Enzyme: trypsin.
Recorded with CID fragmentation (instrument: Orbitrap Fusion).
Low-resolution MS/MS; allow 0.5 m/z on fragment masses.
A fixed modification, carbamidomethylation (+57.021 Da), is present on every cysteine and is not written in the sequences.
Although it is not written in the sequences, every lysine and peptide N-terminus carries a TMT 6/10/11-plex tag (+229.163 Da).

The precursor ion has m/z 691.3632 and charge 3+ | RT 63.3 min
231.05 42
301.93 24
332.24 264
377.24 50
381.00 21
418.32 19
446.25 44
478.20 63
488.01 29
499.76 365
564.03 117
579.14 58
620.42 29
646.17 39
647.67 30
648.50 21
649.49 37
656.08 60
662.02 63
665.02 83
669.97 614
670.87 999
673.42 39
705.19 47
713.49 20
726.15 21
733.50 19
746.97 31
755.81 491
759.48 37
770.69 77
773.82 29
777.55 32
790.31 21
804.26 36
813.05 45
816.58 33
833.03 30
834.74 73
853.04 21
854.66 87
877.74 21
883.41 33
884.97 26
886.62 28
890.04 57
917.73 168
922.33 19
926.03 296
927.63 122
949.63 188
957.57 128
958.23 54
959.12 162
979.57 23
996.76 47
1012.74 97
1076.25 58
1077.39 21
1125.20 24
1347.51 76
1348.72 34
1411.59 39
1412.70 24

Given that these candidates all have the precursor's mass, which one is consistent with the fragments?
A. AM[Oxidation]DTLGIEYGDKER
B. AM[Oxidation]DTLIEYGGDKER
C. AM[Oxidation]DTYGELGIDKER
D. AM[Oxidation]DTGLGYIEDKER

Candidate A, AM[Oxidation]DTLGIEYGDKER.

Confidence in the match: 0.99
Peak annotations: y11++ 755.81; y12++ 813.05; y13++ 886.62; b5 777.55; b11 1411.59; b12++ 884.97; b13++ 949.63; y6-NH3 979.57; b11 M+1 1412.70